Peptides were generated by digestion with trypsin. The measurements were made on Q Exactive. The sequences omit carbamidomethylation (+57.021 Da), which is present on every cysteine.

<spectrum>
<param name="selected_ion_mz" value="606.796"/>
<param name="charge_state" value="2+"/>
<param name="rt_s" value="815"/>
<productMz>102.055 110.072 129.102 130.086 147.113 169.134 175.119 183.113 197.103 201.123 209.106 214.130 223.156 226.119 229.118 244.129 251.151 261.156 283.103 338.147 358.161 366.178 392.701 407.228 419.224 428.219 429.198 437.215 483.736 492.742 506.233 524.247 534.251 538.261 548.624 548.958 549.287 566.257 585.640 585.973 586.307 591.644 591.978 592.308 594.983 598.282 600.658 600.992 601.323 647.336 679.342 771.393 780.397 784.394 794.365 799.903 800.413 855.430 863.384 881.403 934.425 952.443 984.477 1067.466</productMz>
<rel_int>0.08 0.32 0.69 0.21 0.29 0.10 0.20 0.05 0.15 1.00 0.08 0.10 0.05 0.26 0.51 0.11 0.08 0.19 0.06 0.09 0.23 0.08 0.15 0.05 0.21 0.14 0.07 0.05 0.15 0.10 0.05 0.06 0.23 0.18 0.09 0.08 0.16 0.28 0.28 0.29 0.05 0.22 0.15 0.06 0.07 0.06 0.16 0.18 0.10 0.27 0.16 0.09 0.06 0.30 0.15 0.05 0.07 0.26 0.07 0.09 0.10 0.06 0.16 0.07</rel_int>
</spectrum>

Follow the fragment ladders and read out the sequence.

With a charge of 2+, the precursor at m/z 606.796 amounts to 1211.577 Da as a neutral molecule.

y-ion ladder, read starting at the C-terminus, from H2O plus a proton (19.018):
y1 147.113: +128.095 = K
y2 261.156: +114.043 = N
y4 419.224: +158.068 = a gap that could be A + S, or G + T
y5 534.251: +115.027 = D
y6 647.336: +113.085 = L/I
y7 784.394: +137.058 = H
y8 855.430: +71.036 = A
y9 984.477: +129.047 = E
Whole peptide (MH+) minus the last y ion: 228.11 = a gap that could be D + L/I, or E + V, or M + P

Reading from the N-terminal end, the b series starts at a proton (1.007):
b2 229.118: +228.111 = a gap that could be D + L/I, or E + V, or M + P
b3 358.161: +129.043 = E
b4 429.198: +71.037 = A
b5 566.257: +137.059 = H
b6 679.342: +113.085 = L/I
b7 794.365: +115.023 = D
b8 881.403: +87.038 = S
b9 952.443: +71.040 = A
Between the last b ion and the whole peptide (MH+ - H2O): 242.13 = a gap that could be E + L/I, or K + N

Together the steps give (228.111 Da)EAHLDSANK, with each open stretch written as its mass. Mass does not tell L from I, so L stands for either.

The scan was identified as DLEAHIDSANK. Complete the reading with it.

- DL: calculated 228.111, observed 228.111
The whole peptide comes to 1211.578 Da, against 1211.577 measured.

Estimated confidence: 99%
Marked peaks: 201.123 a2; 129.102 y1-18; 229.118 b2; 110.072 immonium H; 784.394 y7; 147.113 y1; 566.257 b5; 647.336 y6; 855.430 y8; 358.161 b3; 534.251 y5; 130.086 y1-17; 419.224 y4; 261.156 y2; 538.261 a5; 549.287 y10^2; 984.477 y9; 679.342 b6; 483.736 y9-18^2; 392.701 y7^2; 794.365 b7; 428.219 y8^2; 244.129 y2-17; 492.742 y9^2; 934.425 b9-18; 881.403 b8; 338.147 internal EAH; 366.178 internal HID; 102.055 immonium E; 251.151 internal HI; 429.198 b4; 863.384 b8-18; 598.282 parent-17^2; 952.443 b9; 223.156 internal HI-28; 437.215 internal AHID